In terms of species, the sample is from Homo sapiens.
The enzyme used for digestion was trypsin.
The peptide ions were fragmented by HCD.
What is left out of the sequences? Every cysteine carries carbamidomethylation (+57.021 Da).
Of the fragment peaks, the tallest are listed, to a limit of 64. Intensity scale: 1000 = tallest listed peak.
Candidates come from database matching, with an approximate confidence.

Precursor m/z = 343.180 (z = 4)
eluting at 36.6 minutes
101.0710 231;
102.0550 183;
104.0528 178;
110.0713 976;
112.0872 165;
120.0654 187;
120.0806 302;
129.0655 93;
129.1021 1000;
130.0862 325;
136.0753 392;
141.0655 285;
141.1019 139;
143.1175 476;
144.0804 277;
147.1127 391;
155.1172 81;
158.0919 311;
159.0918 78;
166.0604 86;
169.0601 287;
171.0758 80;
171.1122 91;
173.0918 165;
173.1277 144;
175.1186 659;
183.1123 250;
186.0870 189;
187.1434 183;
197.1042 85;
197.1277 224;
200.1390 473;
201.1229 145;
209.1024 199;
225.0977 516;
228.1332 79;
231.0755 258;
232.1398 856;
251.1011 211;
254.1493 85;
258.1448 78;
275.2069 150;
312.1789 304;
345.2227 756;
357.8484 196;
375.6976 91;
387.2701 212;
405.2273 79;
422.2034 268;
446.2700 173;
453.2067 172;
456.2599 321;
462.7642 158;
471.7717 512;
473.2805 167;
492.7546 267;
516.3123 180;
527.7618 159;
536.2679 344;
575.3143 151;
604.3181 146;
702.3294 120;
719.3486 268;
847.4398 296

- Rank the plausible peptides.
  ANISHKDMQLGR
Chance of being right: 0.99
Next best: none found

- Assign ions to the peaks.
  y(1) 175.12; y(2) 232.14; y(3) 345.22; y(4) 473.28; y(5) 604.32; y(6) 719.35; y(7) 847.44; y(8)(2+) 492.75; y(9)(2+) 536.27; y(9)(3+) 357.85; b(2) 186.09; y(4)-NH3 456.26; y(6)-NH3 702.33; y(9)-NH3(2+) 527.76; b(2)-NH3 169.06; a(2) 158.09; imm Q 101.07; imm M 104.05; imm H 110.07; imm R-NH3 112.09